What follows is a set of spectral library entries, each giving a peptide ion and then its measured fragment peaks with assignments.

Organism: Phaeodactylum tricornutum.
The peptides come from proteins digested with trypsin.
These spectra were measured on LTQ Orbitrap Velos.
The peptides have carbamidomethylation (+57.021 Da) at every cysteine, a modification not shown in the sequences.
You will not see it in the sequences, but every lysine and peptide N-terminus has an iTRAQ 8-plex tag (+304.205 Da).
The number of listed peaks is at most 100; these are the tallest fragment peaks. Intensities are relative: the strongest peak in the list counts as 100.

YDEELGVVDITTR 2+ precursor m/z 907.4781
-----
102.055: 5.2 (imm E)
110.071: 22.5
112.087: 4.8 (imm R-NH3)
129.102: 6.8 (int GV-CO)
136.076: 11.7 (imm Y)
139.087: 8.5
141.094: 14.9
143.100: 10.2
145.108: 10.5
147.043: 3.5
147.109: 10.7
149.116: 9.6
157.097: 14.9 (int GV)
158.092: 12.0 (y1-NH3)
159.104: 12.4
161.111: 13.3
163.110: 5.3
174.056: 4.6
175.119: 43.8 (y1)
185.092: 3.8 (int TT-H2O)
201.123: 5.3 (int DI-CO)
201.184: 36.2
203.102: 3.6 (int TT)
203.183: 28.1
205.190: 22.1
213.086: 7.7
219.194: 18.2
221.194: 17.8
223.201: 10.8
229.117: 3.6 (int DI)
231.074: 3.8
239.114: 5.3
245.077: 5.9 (int DE)
247.206: 3.5
259.139: 9.1 (y2-NH3)
267.108: 7.4
270.109: 6.9
276.166: 11.8 (y2)
300.153: 3.7 (int ELG)
305.209: 17.9 (tag ion)
326.173: 8.7
328.183: 3.5 (int VDI)
333.119: 4.6
360.187: 8.4 (y3-NH3)
362.231: 17.0
363.224: 3.9
371.194: 5.7 (int GVVD)
377.212: 11.8 (y3)
387.722: 8.5
426.165: 3.6
440.276: 9.1 (a1)
446.274: 7.9
451.312: 11.7
468.273: 24.1 (b1)
472.290: 4.1 (y4-H2O)
484.273: 5.2
490.298: 100.0 (y4)
508.334: 20.5
544.228: 3.9
574.309: 26.5
575.305: 5.7
582.300: 5.0
583.298: 31.2 (b2)
588.299: 5.8 (y5-NH3)
605.323: 11.1 (y5)
637.379: 14.1
684.341: 4.2 (a3)
687.393: 26.5
704.394: 10.8 (y6)
712.340: 13.8 (b3)
774.438: 19.1
800.478: 20.4
803.454: 8.4 (y7)
813.378: 5.7
841.384: 20.2 (b4)
860.483: 25.3 (y8)
887.531: 6.0
899.548: 10.9
954.465: 9.4 (b5)
973.566: 21.3 (y9)
1000.640: 3.5
1011.492: 22.3 (b6)
1012.477: 3.8
1014.571: 9.6
1084.580: 4.3 (y10-H2O)
1102.610: 15.4 (y10)
1110.555: 7.1 (b7)
1129.588: 3.6
1213.665: 5.4
1231.648: 30.9 (y11)
1324.655: 10.1 (b9)
1329.730: 3.5
1330.644: 4.3
1346.679: 21.8 (y12)
1358.664: 7.4
1465.695: 3.5
1509.742: 54.1
1591.721: 3.5
1595.757: 4.4
1665.852: 3.6
-----
Probability correct: 99%

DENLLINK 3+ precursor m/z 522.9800
-----
102.054: 1.1 (imm E)
136.075: 2.3
139.086: 1.5
143.102: 1.7
145.102: 1.8
149.117: 1.3
153.107: 2.5
157.097: 1.4
158.081: 1.8
159.103: 1.8
160.089: 1.1
161.110: 2.9
162.093: 1.7
163.098: 2.1
199.181: 4.1 (int LL-CO)
201.184: 1.6
219.194: 5.3
221.194: 1.9
223.201: 2.8
227.176: 3.9 (int LL)
228.134: 3.1 (int NL)
229.119: 1.4
259.093: 9.9
275.144: 1.2
283.182: 6.9 (y2(2+))
305.209: 7.9 (tag ion)
330.148: 1.1
331.212: 3.6 (y3-NH3(2+))
332.164: 7.4
339.724: 13.4 (y3(2+))
350.185: 5.9
351.196: 2.3
366.196: 1.3
374.709: 4.3
388.199: 1.7
388.282: 3.0
388.707: 32.4
396.267: 3.4 (y4(2+))
405.310: 1.3
413.743: 1.1
420.237: 5.0 (b1)
422.738: 1.8
434.255: 1.5
445.249: 17.7
450.316: 1.5
451.315: 30.3 (y1)
461.300: 3.0
487.280: 1.2
494.241: 1.9
501.786: 1.2
506.029: 1.6
506.281: 2.0
511.626: 1.1
516.292: 1.1
516.976: 2.9 (p-H2O(3+))
518.283: 1.0
531.299: 1.0
547.354: 1.3
548.329: 6.8 (y2-NH3)
549.279: 5.3 (b2)
564.348: 3.5
564.426: 1.2
565.358: 100.0 (y2)
576.327: 5.8
652.656: 1.1
660.423: 1.4
661.415: 6.4 (y3-NH3)
662.317: 3.4
663.321: 66.1 (b3)
677.439: 2.8
678.442: 67.4 (y3)
689.409: 2.1
693.448: 1.4
748.410: 4.7 (a4)
759.392: 1.2
774.517: 1.4
775.402: 4.4
776.405: 98.4 (b4)
791.528: 12.9 (y4)
861.496: 1.5 (a5)
872.462: 2.2 (b5-NH3)
888.487: 2.8
889.491: 62.9 (b5)
1002.574: 5.9 (b6)
-----
Probability correct: 99%

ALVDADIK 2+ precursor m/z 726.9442
-----
102.055: 2.3
110.071: 6.1
129.102: 4.5
130.086: 2.6
136.076: 3.6
139.086: 11.0
141.094: 10.9
143.100: 13.2
145.109: 17.2
147.109: 11.4
149.116: 14.4
157.097: 10.4
158.082: 3.9
159.103: 8.8
160.087: 2.1
161.110: 11.5
162.094: 5.3
163.111: 5.3
165.117: 4.0
175.119: 9.2
184.099: 2.0
184.134: 3.2
186.104: 2.0
187.072: 2.6 (int DA)
187.109: 2.1
188.109: 7.5
188.152: 2.9
190.152: 3.4
192.160: 2.2
201.125: 2.6
201.183: 63.0
203.183: 30.8
205.190: 27.5
207.124: 2.1
213.160: 2.2 (int LV)
215.101: 2.8 (int VD)
219.194: 35.3
221.194: 22.2
223.201: 16.2
229.093: 2.0
229.117: 2.8 (int DI)
233.131: 4.9
235.119: 4.4
238.120: 2.6
243.154: 3.3
247.129: 2.0
253.646: 1.8
255.145: 5.5
272.172: 11.6
282.144: 1.8
302.097: 7.8 (int DAD)
304.225: 8.9
305.208: 21.3 (tag ion)
337.270: 1.6
340.123: 2.4
348.165: 1.6
348.250: 9.9 (a1)
356.201: 2.0
362.228: 5.0
375.247: 5.3
376.246: 100.0 (b1)
383.155: 2.3
399.223: 2.6 (int LVDA)
401.168: 4.7
402.285: 1.6
415.182: 2.7 (int DADI)
451.315: 40.0 (y1)
461.336: 11.8 (a2)
469.249: 1.7
472.290: 4.0
475.316: 1.9
488.331: 2.6
489.330: 54.0 (b2)
506.283: 21.4
514.250: 3.0
560.402: 6.7 (a3)
564.398: 28.7 (y2)
575.943: 1.7
588.398: 20.3 (b3)
595.351: 1.6
671.289: 1.9
679.425: 5.7 (y3)
703.425: 33.6 (b4)
750.462: 9.4 (y4)
774.461: 5.8 (b5)
865.490: 6.0 (y5)
871.466: 2.3
888.503: 2.0
889.490: 39.8 (b6)
964.554: 4.1 (y6)
1002.562: 5.0 (b7)
1020.572: 2.1
1070.583: 2.3
1077.652: 4.4
1148.688: 16.4
1234.697: 2.3
1289.773: 2.3
1292.753: 2.6
1304.789: 2.1
1333.615: 1.7
-----
Probability correct: 99%

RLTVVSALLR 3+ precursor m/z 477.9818
-----
112.087: 8.0 (imm R-NH3)
123.080: 4.6
126.564: 3.6
143.101: 4.7
153.107: 10.0
156.113: 5.6
157.097: 5.1
158.082: 26.8
159.077: 3.6 (int SA)
159.104: 4.2
160.086: 4.4
161.905: 3.0
162.095: 6.7
169.085: 4.0
175.119: 97.6 (y1)
176.784: 3.8
199.917: 3.6
201.184: 4.1
219.195: 7.5
221.191: 3.5
231.159: 28.0 (b1(2+))
243.622: 3.0
271.176: 15.3 (y2-NH3)
273.701: 6.3
288.202: 7.1 (y2)
302.187: 4.0
315.714: 4.4
317.909: 3.3
320.201: 20.8
322.237: 4.4
324.229: 9.8
329.222: 5.6 (b3-H2O(2+))
329.713: 12.1 (y6(2+))
338.226: 10.7 (b3(2+))
351.749: 4.3
352.786: 3.7
356.153: 3.6
373.761: 36.9
376.254: 4.2
379.159: 3.9
383.160: 16.4
387.266: 9.1
387.758: 23.5 (b4(2+))
393.745: 5.1
394.254: 4.4
394.790: 21.0
401.287: 9.0 (y3)
423.297: 10.3
437.294: 31.0 (b5(2+))
444.286: 20.3
451.322: 5.6
463.306: 60.4
466.815: 5.8
469.315: 7.0
471.806: 13.6 (b6-H2O(2+))
471.977: 25.2 (p-H2O(3+))
472.317: 37.8 (y4)
480.809: 51.6 (b6(2+))
502.330: 5.6
503.552: 3.2
506.589: 3.5
507.323: 38.0 (b7-H2O(2+))
516.327: 99.9 (b7(2+))
517.337: 5.2
521.547: 3.4
524.333: 4.2
551.349: 4.0
557.368: 17.6 (b2-NH3)
559.146: 3.2
559.356: 100.0 (y5)
564.354: 5.6 (b8-NH3(2+))
572.869: 26.4 (b8(2+))
607.363: 4.9
614.391: 3.6
629.409: 8.2 (b9(2+))
633.408: 4.2
635.408: 14.2
636.914: 6.7
640.403: 12.5 (y6-H2O)
642.412: 13.6
642.915: 14.5
643.416: 26.4
644.417: 38.4
657.417: 3.3
658.422: 85.0 (y6)
701.675: 3.5
746.512: 6.1 (a4)
757.490: 38.8 (y7)
774.510: 8.2 (b4)
816.524: 3.2
845.590: 4.5
858.542: 12.6 (y8)
903.333: 3.4
960.602: 3.7 (b6)
971.627: 10.1 (y9)
1003.641: 7.5
1031.653: 23.3 (b7)
1116.768: 4.9
1144.729: 10.8 (b8)
-----
Probability correct: 99%

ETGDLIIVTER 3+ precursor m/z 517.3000
-----
145.108: 1.1
147.111: 1.1
157.097: 3.9
159.104: 1.9
161.111: 1.4
173.057: 1.3 (int GD)
175.119: 4.9 (y1)
185.165: 3.9 (int IV-CO)
199.180: 5.4 (int LI-CO)
201.122: 1.6 (int VT)
213.159: 3.9 (int IV)
219.194: 1.8
221.195: 1.1
227.176: 3.8 (int LI)
252.645: 1.4 (y4(2+))
274.104: 3.6 (int TGD)
287.660: 1.2
300.179: 1.8 (y5-H2O(2+))
304.162: 2.0 (y2)
305.210: 3.7 (tag ion)
309.185: 6.4 (y5(2+))
354.179: 3.9
365.729: 1.6 (y6(2+))
376.246: 1.2
388.184: 2.1 (y3-NH3)
401.715: 1.4
404.280: 1.1
405.209: 25.0 (y3)
410.718: 6.9
418.293: 6.9
434.251: 8.4 (b1)
444.261: 3.2
445.749: 1.5
451.314: 6.6
453.270: 1.3
467.263: 4.5
486.268: 1.1 (y4-H2O)
489.370: 1.2
490.976: 1.0
504.278: 57.2 (y4)
505.645: 1.0
506.971: 1.2
507.640: 1.1
508.342: 1.4
511.319: 2.2
511.641: 7.8
512.308: 5.7
512.834: 1.5
535.301: 1.7 (b2)
544.028: 1.2
548.370: 1.9
592.312: 2.4
595.371: 3.1
596.843: 1.1
599.347: 2.0 (y5-H2O)
600.330: 1.2 (y5-NH3)
617.362: 100.0 (y5)
643.907: 1.9
644.415: 2.1
654.918: 2.4
697.423: 5.1
701.410: 1.1
706.340: 3.3
707.348: 61.6 (b4)
719.452: 1.5
729.458: 1.8
730.446: 21.7 (y6)
792.440: 2.1 (a5)
802.444: 1.4
819.430: 2.5
820.433: 77.5 (b5)
843.525: 2.2 (y7)
905.532: 1.6
932.518: 1.5
933.515: 37.2 (b6)
961.546: 1.8
1046.604: 4.1 (b7)
-----
Probability correct: 90%

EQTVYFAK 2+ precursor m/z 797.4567
-----
110.071: 6.0
129.102: 8.8
130.086: 8.0
136.076: 33.1 (imm Y)
139.087: 16.7
141.094: 19.6
143.101: 16.5
145.108: 27.7
147.109: 24.4
149.116: 16.0
157.097: 14.1
158.081: 4.9
159.103: 20.4
161.110: 23.3
162.094: 5.0
163.111: 9.3
165.117: 8.0
175.118: 8.4
188.110: 5.5
188.152: 5.3
190.152: 5.3
192.159: 5.3
200.181: 3.6
201.184: 98.3
202.190: 5.0
203.183: 51.9
205.190: 47.6
212.101: 4.5
215.120: 5.8
219.194: 57.6
221.194: 33.7
223.201: 30.3
233.131: 11.1
240.098: 4.2
263.136: 5.6
283.144: 7.7
304.171: 6.5
304.228: 5.5
305.208: 28.4 (tag ion)
311.139: 5.5
311.167: 4.2
323.178: 4.3
325.991: 3.6
341.145: 7.7
359.152: 4.7
362.154: 3.3
362.231: 9.2
376.241: 3.5
385.256: 6.0
404.279: 5.8
406.255: 12.4 (a1)
427.175: 3.7
433.254: 6.6
434.251: 100.0 (b1)
440.216: 5.9
441.226: 3.5
445.171: 4.4
450.309: 4.8
451.315: 50.7 (y1)
452.307: 4.3
481.307: 7.9
509.299: 5.0
522.351: 21.4 (y2)
528.283: 4.6
534.315: 9.2 (a2)
562.310: 58.8 (b2)
591.342: 3.3
618.334: 5.6
619.327: 14.9
635.364: 13.5 (a3)
645.345: 36.5 (b3-H2O)
663.357: 67.3 (b3)
669.420: 19.3 (y3)
690.408: 3.4
718.391: 4.8
721.369: 6.4
732.444: 4.1
732.942: 4.7
734.430: 22.6 (a4)
744.414: 18.1 (b4-H2O)
761.444: 5.8
762.427: 53.7 (b4)
817.442: 3.6
832.481: 20.7 (y4)
880.451: 3.6
897.501: 10.2
898.485: 4.4
924.508: 3.4
925.490: 35.8 (b5)
931.565: 3.5 (y5)
1032.603: 3.8 (y6)
1044.560: 8.2 (a6)
1072.550: 15.3 (b6)
1143.610: 7.2 (b7)
1160.648: 8.2 (y7)
1183.378: 3.6
1272.702: 4.1
1289.708: 16.0
1290.690: 8.6
1462.680: 3.5
-----
Probability correct: 99%